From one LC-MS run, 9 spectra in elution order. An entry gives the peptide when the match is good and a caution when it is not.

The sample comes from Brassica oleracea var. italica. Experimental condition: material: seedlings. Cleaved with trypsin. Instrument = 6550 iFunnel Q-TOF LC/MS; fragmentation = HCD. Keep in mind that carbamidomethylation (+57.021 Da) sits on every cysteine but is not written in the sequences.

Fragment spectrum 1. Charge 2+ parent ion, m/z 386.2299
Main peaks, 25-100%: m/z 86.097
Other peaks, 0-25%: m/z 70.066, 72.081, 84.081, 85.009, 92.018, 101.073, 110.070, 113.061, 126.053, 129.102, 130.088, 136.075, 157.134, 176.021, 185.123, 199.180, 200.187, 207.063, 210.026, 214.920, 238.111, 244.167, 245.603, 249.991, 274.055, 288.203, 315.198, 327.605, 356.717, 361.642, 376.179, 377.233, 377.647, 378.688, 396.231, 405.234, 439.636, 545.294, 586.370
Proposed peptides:
1. LLTEAPK | long shot
Fragment matches:
ion	m/z
imm(P)	70.066
imm(K-NH3)	84.081
imm(L/I)	86.097
y1-H2O	129.102
y1-NH3	130.088
a2	199.180
y2	244.167
y3	315.198
p-H2O++	377.233
y5	545.294

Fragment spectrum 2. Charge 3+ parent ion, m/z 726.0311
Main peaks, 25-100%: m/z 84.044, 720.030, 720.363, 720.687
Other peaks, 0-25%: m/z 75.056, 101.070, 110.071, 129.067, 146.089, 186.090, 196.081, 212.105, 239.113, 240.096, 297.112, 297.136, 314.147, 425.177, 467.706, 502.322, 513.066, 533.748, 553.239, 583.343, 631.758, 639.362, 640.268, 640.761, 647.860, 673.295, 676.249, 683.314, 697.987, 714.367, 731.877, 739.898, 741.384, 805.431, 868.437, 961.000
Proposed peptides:
1. QQGQQQGQQGQQLQHVISR | toss-up
Fragment matches:
ion	m/z
imm(Q-NH3)	84.044
a1	101.070
imm(H)	110.071
b2-H2O	239.113
b2-NH3	240.096
b3	314.147
b4-NH3	425.177
b5-NH3	553.239
p-H2O+++	720.030
p-NH3+++	720.363
y13++	739.898

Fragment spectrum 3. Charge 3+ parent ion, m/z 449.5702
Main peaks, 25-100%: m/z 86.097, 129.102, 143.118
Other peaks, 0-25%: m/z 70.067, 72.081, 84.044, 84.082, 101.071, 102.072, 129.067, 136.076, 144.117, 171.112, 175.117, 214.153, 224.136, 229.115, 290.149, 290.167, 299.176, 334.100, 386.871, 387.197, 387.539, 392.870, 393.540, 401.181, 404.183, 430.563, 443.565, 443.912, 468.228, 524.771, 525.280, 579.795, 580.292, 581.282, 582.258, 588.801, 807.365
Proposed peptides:
1. GLQLKPQYEDR | near certain
Bond coverage: 8 of 10
Fragment matches:
ion	m/z
imm(P)	70.067
imm(E-H2O)	84.044
imm(K-NH3)	84.082
imm(L/I)	86.097
imm(Q)	101.071
imm(Y)	136.076
a2	143.118
b2	171.112
y1	175.117
y2	290.149
b3	299.176
y9+++	392.870
y3-H2O	401.181
y6++	404.183
y10+++	430.563
p-H2O+++	443.565
y7++	468.228
y8++	524.771
y9-H2O++	579.795
y9-NH3++	580.292
y4	582.258
y9++	588.801
y6	807.365

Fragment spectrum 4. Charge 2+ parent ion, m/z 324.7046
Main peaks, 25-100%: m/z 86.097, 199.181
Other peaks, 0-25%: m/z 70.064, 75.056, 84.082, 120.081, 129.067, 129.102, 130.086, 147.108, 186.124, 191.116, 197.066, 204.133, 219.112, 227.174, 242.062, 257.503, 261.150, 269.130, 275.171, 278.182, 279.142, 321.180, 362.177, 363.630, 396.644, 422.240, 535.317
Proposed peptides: no reliable match

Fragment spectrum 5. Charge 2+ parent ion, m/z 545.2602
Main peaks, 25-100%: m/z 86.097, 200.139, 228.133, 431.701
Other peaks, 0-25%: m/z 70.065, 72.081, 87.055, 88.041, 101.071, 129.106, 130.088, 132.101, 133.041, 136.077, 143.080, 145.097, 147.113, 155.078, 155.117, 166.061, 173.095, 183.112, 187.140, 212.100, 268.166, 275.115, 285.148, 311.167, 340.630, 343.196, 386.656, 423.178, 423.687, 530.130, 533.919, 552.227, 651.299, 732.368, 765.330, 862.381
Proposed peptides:
1. NLPNVCNMK | very likely
Bond coverage: 5 of 8
Fragment matches:
ion	m/z
imm(P)	70.065
imm(V)	72.081
imm(L/I)	86.097
a1	87.055
y1-NH3	130.088
y1	147.113
a2	200.139
int. PN	212.100
b2	228.133
y7-NH3++	423.178
y7++	431.701
y4	552.227
y5	651.299
y6	765.330
y7	862.381

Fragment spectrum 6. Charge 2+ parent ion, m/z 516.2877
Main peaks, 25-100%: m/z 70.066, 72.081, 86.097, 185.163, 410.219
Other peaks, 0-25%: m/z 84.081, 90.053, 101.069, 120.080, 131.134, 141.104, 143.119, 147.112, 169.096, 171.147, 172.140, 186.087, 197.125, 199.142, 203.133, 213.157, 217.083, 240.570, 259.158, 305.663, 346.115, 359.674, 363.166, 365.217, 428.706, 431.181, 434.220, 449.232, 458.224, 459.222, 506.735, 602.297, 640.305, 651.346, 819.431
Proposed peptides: none found

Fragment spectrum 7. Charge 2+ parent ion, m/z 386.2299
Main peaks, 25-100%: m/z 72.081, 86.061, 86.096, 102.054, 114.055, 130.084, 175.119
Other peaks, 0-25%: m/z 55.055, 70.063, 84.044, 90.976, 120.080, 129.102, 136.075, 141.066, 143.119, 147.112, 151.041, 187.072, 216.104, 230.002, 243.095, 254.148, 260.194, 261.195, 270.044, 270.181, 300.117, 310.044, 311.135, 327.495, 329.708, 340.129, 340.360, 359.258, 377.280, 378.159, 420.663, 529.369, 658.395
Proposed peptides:
1. (+42.01)-AEGIVLK | toss-up
2. (+42.01)-AEGLVLK | toss-up
Mass alone cannot separate the I and L versions.
Fragment matches (top candidate):
ion	m/z
imm(V)	72.081
imm(E-H2O)	84.044
a1	86.061
imm(L/I)	86.096
imm(E)	102.054
b1	114.055
y1-H2O	129.102
y1-NH3	130.084
y1	147.112
b2	243.095
y2	260.194
int. GIV	270.181
b3	300.117
y6++	329.708
y3	359.258
y5	529.369

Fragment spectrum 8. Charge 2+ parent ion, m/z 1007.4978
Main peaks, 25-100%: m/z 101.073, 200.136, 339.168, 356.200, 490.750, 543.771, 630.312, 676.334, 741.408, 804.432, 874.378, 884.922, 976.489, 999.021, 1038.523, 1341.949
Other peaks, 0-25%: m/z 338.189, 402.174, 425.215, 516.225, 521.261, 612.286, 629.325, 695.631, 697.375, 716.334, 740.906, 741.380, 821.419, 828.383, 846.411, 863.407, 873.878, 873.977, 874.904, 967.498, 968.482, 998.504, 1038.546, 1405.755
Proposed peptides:
1. QVQCISFIAYKPPSFTGA | very likely
Bond coverage: 7 of 17
Fragment matches:
ion	m/z
a2	200.136
b3-NH3	339.168
b4	516.225
b5-NH3	612.286
y7	676.334
b6	716.334
y14-H2O++	740.906
y14-NH3++	741.380
y14-H2O++ iso1	741.408
y8	804.432
b7	863.407
y9	967.498
b8	976.489
p-H2O++	998.504
y10	1038.523

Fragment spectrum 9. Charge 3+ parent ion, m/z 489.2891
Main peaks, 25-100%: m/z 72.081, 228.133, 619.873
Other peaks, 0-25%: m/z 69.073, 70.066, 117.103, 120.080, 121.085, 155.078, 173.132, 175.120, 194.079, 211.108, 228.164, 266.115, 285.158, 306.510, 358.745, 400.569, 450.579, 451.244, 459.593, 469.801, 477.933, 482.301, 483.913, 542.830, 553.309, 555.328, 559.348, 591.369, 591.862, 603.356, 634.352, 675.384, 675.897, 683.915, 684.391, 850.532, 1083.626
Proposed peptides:
1. VQGPFSVIRPPLR | near certain
Bond coverage: 6 of 12
Fragment matches:
ion	m/z
imm(P)	70.066
imm(V)	72.081
imm(F)	120.080
y1	175.120
b2-NH3	211.108
b2	228.133
b3	285.158
y4	482.301
y9++	542.830
y10++	591.369
y11++	619.873
y12-NH3++	675.384
y12++	683.915